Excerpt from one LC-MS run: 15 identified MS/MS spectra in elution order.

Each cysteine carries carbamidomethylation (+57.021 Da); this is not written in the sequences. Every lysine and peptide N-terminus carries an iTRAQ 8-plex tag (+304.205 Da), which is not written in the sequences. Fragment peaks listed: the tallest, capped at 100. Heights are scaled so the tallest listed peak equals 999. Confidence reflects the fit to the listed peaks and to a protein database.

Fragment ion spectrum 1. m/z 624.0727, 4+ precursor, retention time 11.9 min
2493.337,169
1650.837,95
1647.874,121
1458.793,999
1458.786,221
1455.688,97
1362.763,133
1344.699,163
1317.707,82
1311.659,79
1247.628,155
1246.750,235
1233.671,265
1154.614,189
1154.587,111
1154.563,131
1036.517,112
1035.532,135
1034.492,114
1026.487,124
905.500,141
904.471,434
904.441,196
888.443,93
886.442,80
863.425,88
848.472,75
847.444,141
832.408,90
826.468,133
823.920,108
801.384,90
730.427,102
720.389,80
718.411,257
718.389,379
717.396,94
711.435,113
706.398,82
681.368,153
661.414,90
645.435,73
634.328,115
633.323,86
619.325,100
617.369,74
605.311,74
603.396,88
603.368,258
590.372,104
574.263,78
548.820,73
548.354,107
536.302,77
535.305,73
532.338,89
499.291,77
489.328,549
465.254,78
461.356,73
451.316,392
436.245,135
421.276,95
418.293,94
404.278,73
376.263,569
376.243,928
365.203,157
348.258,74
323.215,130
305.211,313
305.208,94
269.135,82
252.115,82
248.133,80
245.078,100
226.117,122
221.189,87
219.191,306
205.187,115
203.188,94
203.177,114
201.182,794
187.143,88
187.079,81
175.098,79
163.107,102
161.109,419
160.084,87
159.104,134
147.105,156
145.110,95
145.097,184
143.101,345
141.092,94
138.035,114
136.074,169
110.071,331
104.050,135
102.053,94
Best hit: AINDEGMPQHNRPFMK - 99%
Peak annotations: 102.053 is E immonium, 104.050 is M immonium, 110.071 is H immonium, 305.211 is whole tag, 348.258 is a1, 376.243 is b1, 451.316 is y1, 489.328 is b2, 548.820 is y6++, 603.368 is b3, 681.368 is y8++, 718.411 is b4, 823.920 is y11++, 826.468 is y4, 847.444 is b5, 886.442 is b6-H2O, 888.443 is y12++, 904.471 is b6, 1233.671 is y7, 1344.699 is y8-NH3, 1458.793 is y9

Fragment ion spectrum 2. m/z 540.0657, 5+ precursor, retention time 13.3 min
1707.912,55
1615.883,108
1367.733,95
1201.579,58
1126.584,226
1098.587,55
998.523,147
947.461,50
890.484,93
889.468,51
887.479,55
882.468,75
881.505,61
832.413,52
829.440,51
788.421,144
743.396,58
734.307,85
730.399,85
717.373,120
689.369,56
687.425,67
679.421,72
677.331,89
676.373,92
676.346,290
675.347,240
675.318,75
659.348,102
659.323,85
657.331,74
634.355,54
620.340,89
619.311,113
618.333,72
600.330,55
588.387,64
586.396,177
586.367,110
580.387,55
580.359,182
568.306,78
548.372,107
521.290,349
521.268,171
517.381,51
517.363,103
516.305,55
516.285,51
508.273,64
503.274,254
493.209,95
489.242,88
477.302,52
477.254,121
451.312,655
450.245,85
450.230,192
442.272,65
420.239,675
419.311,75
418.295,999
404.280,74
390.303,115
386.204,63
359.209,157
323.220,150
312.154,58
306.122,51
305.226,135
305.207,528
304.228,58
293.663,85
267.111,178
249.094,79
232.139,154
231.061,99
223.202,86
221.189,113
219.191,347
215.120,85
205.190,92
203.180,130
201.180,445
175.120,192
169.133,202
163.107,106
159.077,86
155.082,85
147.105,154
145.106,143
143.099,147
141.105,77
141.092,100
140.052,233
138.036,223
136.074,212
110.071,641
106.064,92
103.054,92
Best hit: DTPVDDGEDVPEHETGTFK - 90%
Peak annotations: 110.071 is H immonium, 312.154 is internal PVD, 420.239 is b1, 451.312 is y1, 503.274 is b2-H2O, 521.290 is b2, 600.330 is b3-H2O, 618.333 is b3, 675.347 is y9++, 947.461 is b6
Probably co-isolated: SQNHQVQLQLVEK/4 at m/z 540.57, with 580.359 is y2, 679.421 is y3, 998.523 is b6, 1126.584 is b7, 1367.733 is b9

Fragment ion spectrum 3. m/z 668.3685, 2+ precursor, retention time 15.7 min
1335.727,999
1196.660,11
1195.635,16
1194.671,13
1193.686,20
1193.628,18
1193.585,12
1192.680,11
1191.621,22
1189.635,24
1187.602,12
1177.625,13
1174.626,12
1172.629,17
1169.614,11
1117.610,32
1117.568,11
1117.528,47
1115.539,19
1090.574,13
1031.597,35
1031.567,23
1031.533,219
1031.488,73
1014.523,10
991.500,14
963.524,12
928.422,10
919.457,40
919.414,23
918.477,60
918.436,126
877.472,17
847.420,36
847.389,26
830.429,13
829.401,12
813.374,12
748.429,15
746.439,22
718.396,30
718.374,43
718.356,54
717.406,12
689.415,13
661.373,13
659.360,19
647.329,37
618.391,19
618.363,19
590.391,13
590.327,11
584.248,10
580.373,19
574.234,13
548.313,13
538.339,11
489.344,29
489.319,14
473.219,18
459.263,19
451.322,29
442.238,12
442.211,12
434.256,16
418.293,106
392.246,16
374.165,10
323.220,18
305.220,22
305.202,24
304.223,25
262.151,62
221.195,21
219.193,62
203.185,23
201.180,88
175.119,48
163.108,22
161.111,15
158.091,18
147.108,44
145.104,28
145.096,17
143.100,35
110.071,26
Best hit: LAEAGMNVAR - 99%
Peak annotations: 158.091 is y1-NH3, 175.119 is y1, 418.293 is b1, 442.238 is y4-NH3, 459.263 is y4, 489.344 is b2, 590.391 is a3, 647.329 is y6, 659.360 is precursor-H2O++, 689.415 is b4, 718.374 is y7, 746.439 is b5, 829.401 is y8-H2O, 847.420 is y8, 877.472 is b6, 918.436 is y9, 963.524 is a7, 991.500 is b7, 1090.574 is b8, 1335.727 is precursor

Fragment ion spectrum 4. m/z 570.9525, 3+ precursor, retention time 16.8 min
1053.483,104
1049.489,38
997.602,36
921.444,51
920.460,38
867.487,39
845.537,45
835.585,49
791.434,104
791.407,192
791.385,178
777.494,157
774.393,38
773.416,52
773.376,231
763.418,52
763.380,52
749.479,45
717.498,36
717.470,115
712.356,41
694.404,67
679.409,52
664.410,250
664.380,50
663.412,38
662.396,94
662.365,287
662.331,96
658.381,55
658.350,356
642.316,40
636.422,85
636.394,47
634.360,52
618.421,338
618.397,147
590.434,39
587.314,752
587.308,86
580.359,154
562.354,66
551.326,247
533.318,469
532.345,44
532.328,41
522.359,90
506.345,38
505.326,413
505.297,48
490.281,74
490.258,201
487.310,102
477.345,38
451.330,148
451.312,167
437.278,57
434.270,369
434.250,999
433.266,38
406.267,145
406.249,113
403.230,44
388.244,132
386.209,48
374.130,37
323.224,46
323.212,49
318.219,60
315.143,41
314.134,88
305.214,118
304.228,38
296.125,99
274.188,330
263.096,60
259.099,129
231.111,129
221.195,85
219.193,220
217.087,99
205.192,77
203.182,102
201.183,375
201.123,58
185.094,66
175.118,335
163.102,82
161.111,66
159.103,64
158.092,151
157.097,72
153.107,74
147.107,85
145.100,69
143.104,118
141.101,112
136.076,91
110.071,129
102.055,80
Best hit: EVEEFDAPSEVR - 99%
Peak annotations: 102.055 is E immonium, 158.092 is y1-NH3, 175.118 is y1, 274.188 is y2, 296.125 is internal PSE-H2O, 305.214 is whole tag, 314.134 is internal PSE, 386.209 is y3-NH3, 403.230 is y3, 406.267 is a1, 434.250 is b1, 490.258 is y4, 505.326 is a2, 533.318 is b2, 587.314 is y5, 634.360 is a3, 658.350 is y6, 662.365 is b3, 773.376 is y7, 791.407 is b4, 920.460 is y8, 1049.489 is y9

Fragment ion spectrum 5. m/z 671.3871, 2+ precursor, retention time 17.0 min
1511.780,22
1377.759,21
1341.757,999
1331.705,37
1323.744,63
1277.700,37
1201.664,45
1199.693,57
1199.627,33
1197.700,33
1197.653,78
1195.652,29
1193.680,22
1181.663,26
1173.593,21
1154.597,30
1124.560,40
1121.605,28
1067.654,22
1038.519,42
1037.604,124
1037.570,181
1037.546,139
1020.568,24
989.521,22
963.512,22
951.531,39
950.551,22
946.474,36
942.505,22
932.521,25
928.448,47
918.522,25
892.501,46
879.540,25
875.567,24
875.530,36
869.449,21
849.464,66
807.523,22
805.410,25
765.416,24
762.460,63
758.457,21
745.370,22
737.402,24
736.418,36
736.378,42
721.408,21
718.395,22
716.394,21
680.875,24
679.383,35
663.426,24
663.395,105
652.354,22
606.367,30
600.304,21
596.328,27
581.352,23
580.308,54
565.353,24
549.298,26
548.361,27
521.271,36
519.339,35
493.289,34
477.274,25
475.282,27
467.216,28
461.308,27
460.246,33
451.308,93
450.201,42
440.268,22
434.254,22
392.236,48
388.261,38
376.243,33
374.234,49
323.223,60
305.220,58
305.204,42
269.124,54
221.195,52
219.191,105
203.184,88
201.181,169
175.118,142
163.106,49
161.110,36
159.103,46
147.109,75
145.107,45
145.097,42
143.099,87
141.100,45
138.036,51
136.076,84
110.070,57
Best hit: STLGVIYER - 90%
Peak annotations: 136.076 is Y immonium, 175.118 is y1, 392.236 is b1, 450.201 is y3-NH3, 467.216 is y3, 475.282 is b2-H2O, 493.289 is b2, 580.308 is y4, 606.367 is b3, 663.395 is b4, 679.383 is y5, 718.395 is y6-H2O, 762.460 is b5, 849.464 is y7, 875.567 is b6, 932.521 is y8-H2O, 1341.757 is precursor

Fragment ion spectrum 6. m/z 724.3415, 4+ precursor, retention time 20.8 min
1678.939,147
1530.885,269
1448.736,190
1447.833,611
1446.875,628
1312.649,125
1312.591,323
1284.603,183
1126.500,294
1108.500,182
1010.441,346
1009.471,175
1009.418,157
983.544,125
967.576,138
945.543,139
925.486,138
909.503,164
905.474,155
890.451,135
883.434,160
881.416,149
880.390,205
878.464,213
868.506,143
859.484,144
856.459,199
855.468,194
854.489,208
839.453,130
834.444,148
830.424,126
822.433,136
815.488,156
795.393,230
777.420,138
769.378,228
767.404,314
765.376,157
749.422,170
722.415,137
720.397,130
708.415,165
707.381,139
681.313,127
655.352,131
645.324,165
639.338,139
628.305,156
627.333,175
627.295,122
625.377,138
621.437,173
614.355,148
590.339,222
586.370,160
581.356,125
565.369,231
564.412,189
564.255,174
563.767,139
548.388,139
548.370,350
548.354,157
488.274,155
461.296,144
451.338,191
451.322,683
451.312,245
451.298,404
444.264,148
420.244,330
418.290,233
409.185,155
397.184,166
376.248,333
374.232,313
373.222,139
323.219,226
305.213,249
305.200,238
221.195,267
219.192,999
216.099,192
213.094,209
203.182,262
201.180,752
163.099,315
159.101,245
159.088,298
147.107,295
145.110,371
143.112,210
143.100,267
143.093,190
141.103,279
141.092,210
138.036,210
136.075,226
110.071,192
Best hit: AMEEDELGSTMEEGGVASSDNK - 90%
Peak annotations: 305.213 is whole tag, 376.248 is b1, 451.322 is y1, 565.369 is y2, 749.422 is y4-H2O, 765.376 is b4, 880.390 is b5, 925.486 is y6

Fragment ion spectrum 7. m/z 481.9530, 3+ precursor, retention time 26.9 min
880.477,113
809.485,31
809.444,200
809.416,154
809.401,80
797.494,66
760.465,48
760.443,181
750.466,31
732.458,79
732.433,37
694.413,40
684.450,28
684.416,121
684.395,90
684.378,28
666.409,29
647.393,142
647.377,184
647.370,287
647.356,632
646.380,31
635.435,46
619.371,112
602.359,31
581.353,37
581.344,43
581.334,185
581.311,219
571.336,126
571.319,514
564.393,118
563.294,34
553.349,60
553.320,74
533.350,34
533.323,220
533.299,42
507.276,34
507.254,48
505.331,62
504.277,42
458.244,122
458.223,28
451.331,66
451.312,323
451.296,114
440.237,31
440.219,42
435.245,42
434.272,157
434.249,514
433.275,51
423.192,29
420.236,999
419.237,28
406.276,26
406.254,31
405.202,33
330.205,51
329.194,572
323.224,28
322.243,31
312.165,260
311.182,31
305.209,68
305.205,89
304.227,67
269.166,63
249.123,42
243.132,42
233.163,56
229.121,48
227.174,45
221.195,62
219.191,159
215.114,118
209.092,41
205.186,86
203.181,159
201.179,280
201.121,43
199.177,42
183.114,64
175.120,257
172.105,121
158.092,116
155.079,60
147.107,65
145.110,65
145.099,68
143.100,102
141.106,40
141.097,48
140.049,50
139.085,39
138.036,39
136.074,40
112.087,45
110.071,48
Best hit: DLNLIIEPGR - 99%
Peak annotations: 112.087 is R-NH3 immonium, 158.092 is y1-NH3, 175.120 is y1, 215.114 is y2-NH3, 311.182 is y3-H2O, 312.165 is y3-NH3, 329.194 is y3, 420.236 is b1, 440.219 is y4-H2O, 458.244 is y4, 505.331 is a2, 533.323 is b2, 553.320 is y5-H2O, 571.319 is y5, 619.371 is a3, 647.370 is b3, 684.395 is y6, 732.458 is a4, 760.443 is b4, 797.494 is y7

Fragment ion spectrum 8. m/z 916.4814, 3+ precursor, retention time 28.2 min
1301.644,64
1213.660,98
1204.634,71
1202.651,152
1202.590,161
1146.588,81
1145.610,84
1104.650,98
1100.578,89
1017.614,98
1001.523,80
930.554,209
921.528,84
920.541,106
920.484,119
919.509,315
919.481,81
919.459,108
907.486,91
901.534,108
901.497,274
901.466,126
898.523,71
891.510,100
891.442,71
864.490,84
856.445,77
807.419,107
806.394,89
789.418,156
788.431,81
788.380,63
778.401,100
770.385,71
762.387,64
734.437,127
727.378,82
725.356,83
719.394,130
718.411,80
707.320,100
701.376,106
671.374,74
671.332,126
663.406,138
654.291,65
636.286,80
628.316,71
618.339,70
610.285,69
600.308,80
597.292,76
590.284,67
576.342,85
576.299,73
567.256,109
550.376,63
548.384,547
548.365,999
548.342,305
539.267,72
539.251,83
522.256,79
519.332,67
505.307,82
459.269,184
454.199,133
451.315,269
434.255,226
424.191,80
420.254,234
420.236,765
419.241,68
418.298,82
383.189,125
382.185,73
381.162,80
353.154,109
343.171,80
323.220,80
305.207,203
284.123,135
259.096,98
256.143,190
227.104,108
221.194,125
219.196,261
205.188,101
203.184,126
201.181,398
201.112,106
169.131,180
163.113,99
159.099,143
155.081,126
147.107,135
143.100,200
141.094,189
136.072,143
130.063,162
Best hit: DPTTSLPEGPWSASSPVADPK - 99%
Peak annotations: 284.123 is internal PEG, 420.236 is b1, 451.315 is y1, 548.365 is y2, 567.256 is internal PEGPW, 618.339 is b3, 654.291 is internal PEGPWS, 663.406 is y3, 701.376 is b4-H2O, 719.394 is b4, 734.437 is y4, 891.510 is a6, 901.497 is b6-H2O, 919.509 is b6, 930.554 is y6, 1145.610 is b8

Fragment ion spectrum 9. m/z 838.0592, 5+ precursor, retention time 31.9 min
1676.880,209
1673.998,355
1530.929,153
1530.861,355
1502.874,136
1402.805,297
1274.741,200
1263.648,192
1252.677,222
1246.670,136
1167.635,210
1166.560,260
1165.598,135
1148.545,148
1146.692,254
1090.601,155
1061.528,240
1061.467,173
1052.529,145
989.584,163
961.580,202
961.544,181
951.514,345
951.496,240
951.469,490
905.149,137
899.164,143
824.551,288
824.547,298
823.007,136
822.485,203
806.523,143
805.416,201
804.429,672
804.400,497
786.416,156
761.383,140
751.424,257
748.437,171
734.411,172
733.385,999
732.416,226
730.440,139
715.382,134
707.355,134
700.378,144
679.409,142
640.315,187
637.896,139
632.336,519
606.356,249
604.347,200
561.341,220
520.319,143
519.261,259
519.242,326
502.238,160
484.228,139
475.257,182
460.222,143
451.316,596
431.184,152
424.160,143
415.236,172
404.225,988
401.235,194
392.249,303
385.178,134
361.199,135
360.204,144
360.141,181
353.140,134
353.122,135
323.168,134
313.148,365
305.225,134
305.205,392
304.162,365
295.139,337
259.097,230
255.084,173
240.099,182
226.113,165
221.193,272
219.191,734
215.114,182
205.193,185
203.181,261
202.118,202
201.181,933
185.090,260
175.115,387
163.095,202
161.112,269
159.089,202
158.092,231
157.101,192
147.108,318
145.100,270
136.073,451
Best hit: SKPPQQQQLYQPFRPPPSPLPSQFATLDTAGR - 90%
Peak annotations: 136.073 is Y immonium, 158.092 is y1-NH3, 215.114 is y2-NH3, 295.139 is internal PSQ-H2O, 313.148 is internal PSQ, 392.249 is b1, 404.225 is y4, 460.222 is internal PSQF, 519.261 is y5, 632.336 is y6, 637.896 is b6++, 715.382 is y7-H2O, 733.385 is y7, 786.416 is y8-H2O, 804.429 is y8, 806.523 is b2-H2O, 822.485 is b9++, 824.547 is b2, 951.496 is y9, 1061.528 is y10-H2O, 1146.692 is b5, 1166.560 is y11, 1263.648 is y12, 1402.805 is b7, 1530.861 is b8

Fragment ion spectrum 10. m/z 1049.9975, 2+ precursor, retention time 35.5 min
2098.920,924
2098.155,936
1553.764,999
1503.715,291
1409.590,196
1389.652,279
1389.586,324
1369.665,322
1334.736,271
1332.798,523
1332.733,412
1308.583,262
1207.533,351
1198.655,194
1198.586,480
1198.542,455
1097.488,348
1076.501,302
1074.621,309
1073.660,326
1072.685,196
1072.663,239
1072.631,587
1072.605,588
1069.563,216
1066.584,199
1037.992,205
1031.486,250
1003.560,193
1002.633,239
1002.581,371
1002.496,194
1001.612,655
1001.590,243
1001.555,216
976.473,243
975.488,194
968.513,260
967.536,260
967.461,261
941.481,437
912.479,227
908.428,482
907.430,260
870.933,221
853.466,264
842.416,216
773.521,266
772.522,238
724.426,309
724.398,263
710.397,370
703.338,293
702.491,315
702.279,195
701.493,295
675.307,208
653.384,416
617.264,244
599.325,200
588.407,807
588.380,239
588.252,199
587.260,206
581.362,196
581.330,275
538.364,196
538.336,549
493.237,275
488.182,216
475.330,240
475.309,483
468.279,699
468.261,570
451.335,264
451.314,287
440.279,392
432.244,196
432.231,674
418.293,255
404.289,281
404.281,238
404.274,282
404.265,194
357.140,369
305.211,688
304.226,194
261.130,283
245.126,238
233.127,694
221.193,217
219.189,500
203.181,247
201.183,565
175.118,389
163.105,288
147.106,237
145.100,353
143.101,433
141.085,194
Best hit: YIEYEYMQQDWAR - 90%
Peak annotations: 175.118 is y1, 305.211 is whole tag, 432.231 is y3, 440.279 is a1, 468.279 is b1, 581.362 is b2, 675.307 is y5, 710.397 is b3, 1002.496 is b5, 1097.488 is y8, 1389.586 is y10

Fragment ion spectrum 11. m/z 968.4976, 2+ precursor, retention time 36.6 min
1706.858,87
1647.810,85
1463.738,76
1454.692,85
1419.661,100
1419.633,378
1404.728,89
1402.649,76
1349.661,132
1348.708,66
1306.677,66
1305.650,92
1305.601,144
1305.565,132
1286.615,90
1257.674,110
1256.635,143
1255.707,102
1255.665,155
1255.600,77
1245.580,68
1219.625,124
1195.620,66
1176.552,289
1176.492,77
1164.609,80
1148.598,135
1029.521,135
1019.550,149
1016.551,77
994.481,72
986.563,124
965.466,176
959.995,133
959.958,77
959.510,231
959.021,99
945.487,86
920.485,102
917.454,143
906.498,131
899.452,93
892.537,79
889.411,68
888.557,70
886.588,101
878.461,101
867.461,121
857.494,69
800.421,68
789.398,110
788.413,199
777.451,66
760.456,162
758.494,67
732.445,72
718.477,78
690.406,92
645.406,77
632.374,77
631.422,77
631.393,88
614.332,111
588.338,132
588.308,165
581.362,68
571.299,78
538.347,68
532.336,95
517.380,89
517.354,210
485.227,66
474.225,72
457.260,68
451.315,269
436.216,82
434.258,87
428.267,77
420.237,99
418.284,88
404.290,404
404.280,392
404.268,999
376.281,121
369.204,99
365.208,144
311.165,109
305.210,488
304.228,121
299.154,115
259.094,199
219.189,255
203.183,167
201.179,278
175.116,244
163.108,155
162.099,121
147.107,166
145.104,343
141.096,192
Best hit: VLNECVEAENWLR - 99%
Peak annotations: 175.116 is y1, 376.281 is a1, 404.280 is b1, 457.260 is y3-NH3, 571.299 is y4-NH3, 760.456 is b4, 788.413 is y6, 899.452 is y7-H2O, 917.454 is y7, 920.485 is b5, 959.510 is precursor-H2O++, 959.995 is precursor-NH3++, 1019.550 is b6, 1148.598 is b7, 1176.552 is y9, 1219.625 is b8, 1305.601 is y10, 1419.633 is y11

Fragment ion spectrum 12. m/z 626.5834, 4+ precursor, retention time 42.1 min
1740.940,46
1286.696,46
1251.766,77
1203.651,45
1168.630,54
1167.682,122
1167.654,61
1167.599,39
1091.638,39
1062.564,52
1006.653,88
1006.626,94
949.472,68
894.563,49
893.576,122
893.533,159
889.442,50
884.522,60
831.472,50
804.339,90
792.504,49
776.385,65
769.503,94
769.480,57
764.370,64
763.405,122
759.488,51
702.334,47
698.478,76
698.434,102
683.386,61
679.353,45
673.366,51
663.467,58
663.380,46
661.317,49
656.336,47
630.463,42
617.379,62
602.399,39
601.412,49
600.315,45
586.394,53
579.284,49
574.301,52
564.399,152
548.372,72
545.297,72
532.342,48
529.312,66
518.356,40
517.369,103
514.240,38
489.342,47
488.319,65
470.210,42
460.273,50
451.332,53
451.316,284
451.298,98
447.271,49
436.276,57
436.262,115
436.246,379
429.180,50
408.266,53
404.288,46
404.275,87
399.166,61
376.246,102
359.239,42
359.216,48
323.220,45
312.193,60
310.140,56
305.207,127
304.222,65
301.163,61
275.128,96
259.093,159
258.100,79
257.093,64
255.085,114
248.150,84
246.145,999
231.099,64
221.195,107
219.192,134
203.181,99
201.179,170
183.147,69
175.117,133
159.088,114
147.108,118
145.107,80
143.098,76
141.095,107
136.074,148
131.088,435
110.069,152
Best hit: MPTEWIHHPWDAPLTVLR - 99%
Peak annotations: 110.069 is H immonium, 175.117 is y1, 376.246 is y7-H2O++, 408.266 is a1, 436.246 is b1, 488.319 is y4, 600.315 is b7++, 601.412 is y5, 763.405 is b4, 769.503 is y7, 884.522 is y8, 949.472 is b5, 1062.564 is b6, 1167.654 is y10, 1286.696 is y11-H2O, 1740.940 is y14

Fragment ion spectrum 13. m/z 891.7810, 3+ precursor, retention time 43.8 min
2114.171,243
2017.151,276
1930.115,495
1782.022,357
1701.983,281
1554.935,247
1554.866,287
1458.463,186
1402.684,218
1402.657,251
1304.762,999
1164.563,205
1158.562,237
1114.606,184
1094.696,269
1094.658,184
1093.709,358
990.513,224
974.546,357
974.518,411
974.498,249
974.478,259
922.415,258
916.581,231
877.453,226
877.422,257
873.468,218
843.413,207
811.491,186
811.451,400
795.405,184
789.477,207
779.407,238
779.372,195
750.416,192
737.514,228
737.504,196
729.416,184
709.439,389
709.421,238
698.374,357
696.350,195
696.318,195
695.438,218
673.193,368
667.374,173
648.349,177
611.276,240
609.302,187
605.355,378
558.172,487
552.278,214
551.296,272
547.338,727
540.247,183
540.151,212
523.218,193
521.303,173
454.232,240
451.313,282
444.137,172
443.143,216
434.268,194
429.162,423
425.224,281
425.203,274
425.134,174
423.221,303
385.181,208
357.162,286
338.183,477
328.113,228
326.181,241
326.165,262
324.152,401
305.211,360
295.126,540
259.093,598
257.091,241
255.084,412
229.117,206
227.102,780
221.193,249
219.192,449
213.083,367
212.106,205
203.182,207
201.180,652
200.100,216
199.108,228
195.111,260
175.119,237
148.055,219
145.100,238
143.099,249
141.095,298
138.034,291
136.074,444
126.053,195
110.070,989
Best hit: YTELYPESDLVYTVGVSDYR - 90%
Peak annotations: 136.074 is Y immonium, 175.119 is y1, 305.211 is whole tag, 338.183 is y2, 523.218 is y4-NH3, 540.247 is y4, 696.318 is y6, 698.374 is b3, 795.405 is y7, 811.451 is b4, 974.518 is b5, 1158.562 is y10, 1402.657 is b9

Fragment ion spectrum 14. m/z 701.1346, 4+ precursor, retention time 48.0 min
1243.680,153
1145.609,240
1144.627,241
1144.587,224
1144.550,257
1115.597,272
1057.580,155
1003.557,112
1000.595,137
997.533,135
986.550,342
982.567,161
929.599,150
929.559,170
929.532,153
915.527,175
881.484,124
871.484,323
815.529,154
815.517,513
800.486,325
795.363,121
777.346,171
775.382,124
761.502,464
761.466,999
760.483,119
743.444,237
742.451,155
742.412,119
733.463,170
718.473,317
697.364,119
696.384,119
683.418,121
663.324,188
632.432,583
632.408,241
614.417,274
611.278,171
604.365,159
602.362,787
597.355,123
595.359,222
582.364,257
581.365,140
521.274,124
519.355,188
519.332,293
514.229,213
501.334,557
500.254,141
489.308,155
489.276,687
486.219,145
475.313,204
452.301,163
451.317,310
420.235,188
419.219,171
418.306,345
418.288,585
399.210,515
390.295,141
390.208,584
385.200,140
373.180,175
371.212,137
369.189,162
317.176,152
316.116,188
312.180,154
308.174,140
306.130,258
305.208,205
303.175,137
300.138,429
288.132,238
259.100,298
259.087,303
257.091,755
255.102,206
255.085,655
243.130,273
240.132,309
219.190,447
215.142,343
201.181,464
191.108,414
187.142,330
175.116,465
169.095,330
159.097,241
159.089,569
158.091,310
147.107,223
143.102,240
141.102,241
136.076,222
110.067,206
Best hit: LTLEPAAGGEQTTLEADVVLVSAGR - 99%
Peak annotations: 158.091 is y1-NH3, 175.116 is y1, 240.132 is internal PAA, 303.175 is y3, 373.180 is y4-NH3, 390.208 is y4, 390.295 is a1, 489.276 is y5, 501.334 is b2-H2O, 519.355 is b2, 602.362 is y6, 614.417 is b3-H2O, 632.432 is b3, 683.418 is y7-H2O, 761.466 is b4, 800.486 is y8, 915.527 is y9, 929.559 is b6, 986.550 is y10, 1000.595 is b7, 1115.597 is y11, 1243.680 is b10

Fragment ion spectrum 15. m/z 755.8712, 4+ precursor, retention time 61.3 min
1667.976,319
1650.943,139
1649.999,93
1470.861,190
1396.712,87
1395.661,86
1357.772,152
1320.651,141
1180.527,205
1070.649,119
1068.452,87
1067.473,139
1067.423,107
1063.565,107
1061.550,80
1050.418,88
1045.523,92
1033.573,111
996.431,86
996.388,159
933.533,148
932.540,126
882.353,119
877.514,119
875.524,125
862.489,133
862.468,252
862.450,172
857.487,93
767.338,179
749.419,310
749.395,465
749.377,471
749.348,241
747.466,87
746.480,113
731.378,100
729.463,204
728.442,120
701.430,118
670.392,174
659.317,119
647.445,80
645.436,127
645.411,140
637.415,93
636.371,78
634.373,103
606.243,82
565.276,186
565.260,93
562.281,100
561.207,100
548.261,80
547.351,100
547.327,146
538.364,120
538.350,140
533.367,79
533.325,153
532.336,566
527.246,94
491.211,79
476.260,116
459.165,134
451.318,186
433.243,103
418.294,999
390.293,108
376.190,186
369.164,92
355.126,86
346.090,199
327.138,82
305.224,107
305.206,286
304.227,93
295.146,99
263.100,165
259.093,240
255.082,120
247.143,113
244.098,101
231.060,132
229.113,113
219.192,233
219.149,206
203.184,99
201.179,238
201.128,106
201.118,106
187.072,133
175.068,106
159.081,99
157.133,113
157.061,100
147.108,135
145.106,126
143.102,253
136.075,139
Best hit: LESDLIDDDLFFLLANDSDEFNR - 99%
Peak annotations: 418.294 is b1, 565.276 is y4, 634.373 is b3, 731.378 is b4-H2O, 749.395 is b4, 767.338 is y6, 862.489 is b5, 882.353 is y7, 996.388 is y8, 1050.418 is y9-NH3, 1067.423 is y9, 1180.527 is y10, 1320.651 is b9

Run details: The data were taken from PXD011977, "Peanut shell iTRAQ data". In terms of species, the sample is from Arachis hypogaea. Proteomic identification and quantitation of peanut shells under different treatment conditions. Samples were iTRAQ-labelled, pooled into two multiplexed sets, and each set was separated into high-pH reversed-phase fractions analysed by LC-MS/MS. Conditions of this sample: run type: fraction series; material: shell; extract: high-pH reversed-phase peptide fraction; itraq channels: mixed treatment conditions. Proteins were subjected to digestion with trypsin. Data were collected on TripleTOF 5600.